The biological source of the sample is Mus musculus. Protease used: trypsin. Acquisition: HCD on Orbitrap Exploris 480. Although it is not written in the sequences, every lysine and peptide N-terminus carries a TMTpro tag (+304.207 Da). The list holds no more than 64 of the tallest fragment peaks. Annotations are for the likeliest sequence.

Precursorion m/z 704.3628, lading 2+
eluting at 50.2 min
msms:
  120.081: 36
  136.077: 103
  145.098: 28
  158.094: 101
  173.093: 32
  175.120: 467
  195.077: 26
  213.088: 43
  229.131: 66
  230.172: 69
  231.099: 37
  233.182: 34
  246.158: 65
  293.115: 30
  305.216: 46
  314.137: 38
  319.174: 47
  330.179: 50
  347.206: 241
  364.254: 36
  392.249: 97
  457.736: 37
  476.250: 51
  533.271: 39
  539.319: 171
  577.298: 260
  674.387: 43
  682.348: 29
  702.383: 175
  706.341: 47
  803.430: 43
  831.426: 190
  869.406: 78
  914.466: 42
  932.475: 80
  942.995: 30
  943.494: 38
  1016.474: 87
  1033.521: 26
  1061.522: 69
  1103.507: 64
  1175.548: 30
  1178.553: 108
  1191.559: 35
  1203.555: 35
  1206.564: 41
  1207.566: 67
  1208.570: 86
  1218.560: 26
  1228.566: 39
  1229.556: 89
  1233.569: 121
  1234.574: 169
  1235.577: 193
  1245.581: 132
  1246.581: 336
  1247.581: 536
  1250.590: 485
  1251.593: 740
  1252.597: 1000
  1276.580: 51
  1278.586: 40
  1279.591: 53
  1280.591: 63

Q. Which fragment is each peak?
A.
175.12	y1+ +R
246.16	y2+ +A
347.21	y3+ +T
476.25	y4+ +E
577.30	y5+ +T
706.34	y6+ +E
869.41	y7+ +Y
1016.47	y8+ +F
392.25	b1+ +S
539.32	b2+ +F
702.38	b3+ +Y
831.43	b4+ +E
932.48	b5+ +T
1061.52	b6+ +E
158.09	y1-NH3+
229.13	y2-NH3+
330.18	y3-NH3+
914.47	b5-H2O+
364.25	a1+
674.39	a3+
803.43	a4+
1033.52	a6+
120.08	imm F
136.08	imm Y
305.22	cleaved tag

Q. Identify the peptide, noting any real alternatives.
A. SFYETETAR
P(correct): 99%
Alternative assignments: none

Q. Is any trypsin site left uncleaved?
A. No missed cleavages.